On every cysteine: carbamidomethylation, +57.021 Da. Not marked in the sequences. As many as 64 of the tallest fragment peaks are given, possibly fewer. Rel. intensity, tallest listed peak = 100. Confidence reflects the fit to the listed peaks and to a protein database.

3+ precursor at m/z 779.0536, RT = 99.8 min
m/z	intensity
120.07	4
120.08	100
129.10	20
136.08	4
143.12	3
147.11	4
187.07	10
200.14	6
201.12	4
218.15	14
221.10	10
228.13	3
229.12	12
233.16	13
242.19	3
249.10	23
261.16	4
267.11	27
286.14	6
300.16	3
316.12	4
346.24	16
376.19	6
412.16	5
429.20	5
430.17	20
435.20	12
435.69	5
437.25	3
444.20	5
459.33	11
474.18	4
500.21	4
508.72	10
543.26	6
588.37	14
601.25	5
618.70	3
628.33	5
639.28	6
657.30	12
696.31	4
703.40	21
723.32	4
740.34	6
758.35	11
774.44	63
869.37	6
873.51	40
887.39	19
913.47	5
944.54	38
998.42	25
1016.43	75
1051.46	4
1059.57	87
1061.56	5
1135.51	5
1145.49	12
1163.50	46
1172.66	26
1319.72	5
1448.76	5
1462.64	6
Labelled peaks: 120.08 Imm-F | 1059.57 y10 | 1016.43 b8 | 774.44 y7 | 1163.50 b9 | 873.51 y8 | 944.54 y9 | 267.11 b2 | 1172.66 y11 | 998.42 b8-H2O | 249.10 b2-H2O | 703.40 y6 | 129.10 y1-H2O | 430.17 b3 | 887.39 b7 | 346.24 y3 | 218.15 y2 | 588.37 y5 | 233.16 internal FI-CO | 435.20 b7-H2O++ | 229.12 internal ID | 1145.49 b9-H2O | 657.30 b5 | 459.33 y4 | 758.35 b6 | 187.07 internal DA | 508.72 b8++ | 740.34 b6-H2O | 1462.64 b12 | 376.19 internal FID | 200.14 y2-H2O | 869.37 b7-H2O | 286.14 internal DAV | 543.26 b4 | 639.28 b5-H2O | 1448.76 y13 | 435.69 b7-NH3++ | 429.20 internal ADEL | 444.20 b7++ | 1319.72 y12 | 412.16 b3-H2O | 1135.51 a9 | 201.12 y2-NH3 | 136.08 Imm-Y | 696.31 b11++ | 316.12 internal ADE | 147.11 y1 | 261.16 internal FI | 300.16 internal IDA | 242.19 internal LK | 228.13 internal LN | 437.25 y8++
Proposed peptide: EHYLNTEEFIDAVADELKAK
Probability: 0.99
Error: +0.4 ppm
Explained intensity: 94%
Bonds covered: 18 of 19
Protein's organism: Solanum lycopersicum
Order not shown by the fragments: E1-H2

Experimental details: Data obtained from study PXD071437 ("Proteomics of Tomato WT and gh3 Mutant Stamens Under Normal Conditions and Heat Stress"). Sample source (organism): Solanum lycopersicum. Stamens ground, lysed in SDT buffer, FASP tryptic digestion, nano-UPLC coupled to Q Exactive Plus orbitrap mass spectrometer. Recorded for this sample: strain: Micro-Tom; material: stamens from 10 mm floral buds. The protease here was trypsin.